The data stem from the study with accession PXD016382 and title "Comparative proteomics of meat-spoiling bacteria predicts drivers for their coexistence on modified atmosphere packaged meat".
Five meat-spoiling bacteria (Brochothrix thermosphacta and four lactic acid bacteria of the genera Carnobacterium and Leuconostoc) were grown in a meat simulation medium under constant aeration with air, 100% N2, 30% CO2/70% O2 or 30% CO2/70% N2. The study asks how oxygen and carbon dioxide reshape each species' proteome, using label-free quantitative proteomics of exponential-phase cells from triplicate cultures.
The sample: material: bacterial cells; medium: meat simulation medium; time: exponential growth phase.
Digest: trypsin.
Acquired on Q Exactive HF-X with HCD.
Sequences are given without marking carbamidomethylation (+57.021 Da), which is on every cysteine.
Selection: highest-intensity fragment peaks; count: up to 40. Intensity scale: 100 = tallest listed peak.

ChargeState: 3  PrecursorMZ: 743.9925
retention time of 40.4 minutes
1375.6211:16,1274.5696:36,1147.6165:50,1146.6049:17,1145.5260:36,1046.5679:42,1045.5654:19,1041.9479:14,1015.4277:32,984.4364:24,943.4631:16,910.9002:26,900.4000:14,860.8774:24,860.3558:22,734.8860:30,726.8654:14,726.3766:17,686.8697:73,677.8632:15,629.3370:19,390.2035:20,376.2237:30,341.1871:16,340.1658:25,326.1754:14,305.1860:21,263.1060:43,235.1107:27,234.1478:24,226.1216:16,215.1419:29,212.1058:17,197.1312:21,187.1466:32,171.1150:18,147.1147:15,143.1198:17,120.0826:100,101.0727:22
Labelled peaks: 147.1147 = y1 +K; 910.9002 = y15++; 984.4364 = y16++ +F; 1041.9479 = y17++ +D; 263.1060 = b2 +FD; 235.1107 = a2; 101.0727 = imm. Q; 120.0826 = imm. F
Assignment: FDFTSTQHYHAICEECGK [90%]
Mods: only the fixed ones
Formula: C96H136N26O32S2
Calculated monoisotopic mass: 2228.9255 Da
Error: +13.5 ppm
Cleavages seen: 4 of 17
Neutral mass: 2228.956 Da
Residues whose order the peaks leave open: T4-G17
Likely co-fragmented peptide: ITESDYNYINEK [z=2] - 215.1419 = b2; 390.2035 = y3; 943.4631 = y7; 1145.5260 = y9; 1274.5696 = y10; 1375.6211 = y11